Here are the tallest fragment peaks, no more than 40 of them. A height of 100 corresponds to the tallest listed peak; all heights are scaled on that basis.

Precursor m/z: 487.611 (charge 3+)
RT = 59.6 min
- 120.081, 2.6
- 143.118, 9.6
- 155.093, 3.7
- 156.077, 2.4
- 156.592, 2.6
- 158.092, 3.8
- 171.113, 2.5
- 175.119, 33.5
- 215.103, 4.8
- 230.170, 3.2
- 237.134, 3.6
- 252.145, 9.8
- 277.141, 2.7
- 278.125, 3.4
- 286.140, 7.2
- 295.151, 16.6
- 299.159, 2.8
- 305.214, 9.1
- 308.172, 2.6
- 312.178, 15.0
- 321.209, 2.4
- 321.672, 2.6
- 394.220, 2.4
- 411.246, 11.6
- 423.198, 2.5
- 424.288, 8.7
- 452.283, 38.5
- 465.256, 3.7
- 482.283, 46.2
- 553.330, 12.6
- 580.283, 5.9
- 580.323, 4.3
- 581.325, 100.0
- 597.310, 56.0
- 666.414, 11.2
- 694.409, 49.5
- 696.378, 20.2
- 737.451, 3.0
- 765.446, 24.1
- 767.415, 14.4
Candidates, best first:
- [TMTpro]-FELAVDAVHR, 99%
Formula: C60[13C]7H106N16[15N]2O18
Bond coverage: 9 of 9
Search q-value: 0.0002
Precursor neutral mass: 1459.811 Da
Residues the ladder does not order: none
What each peak is:
immonium F 120.081
internal AV-28 143.118
y2^2+ 156.592
y1-17 158.092
internal AV 171.113
y1 175.119
internal VD 215.103
internal VH 237.134
internal AVD 286.140
y2-17 295.151
y5^2+ 299.159
cleaved tag 305.214
internal AVH 308.172
y2 312.178
y3-17 394.220
y3 411.246
internal DAVH 423.198
a1 424.288
b1 452.283
y4-17 465.256
y4 482.283
a2 553.330
y5-17 580.283
b2 581.325
y5 597.310
a3 666.414
b3 694.409
y6 696.378
a4 737.451
b4 765.446
y7 767.415

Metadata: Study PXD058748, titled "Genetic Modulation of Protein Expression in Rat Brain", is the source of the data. The sample material stems from Rattus norvegicus. Experimental condition: material: whole brain. Cleaved with trypsin. Instrument used: Orbitrap Fusion. Fragmentation used: HCD.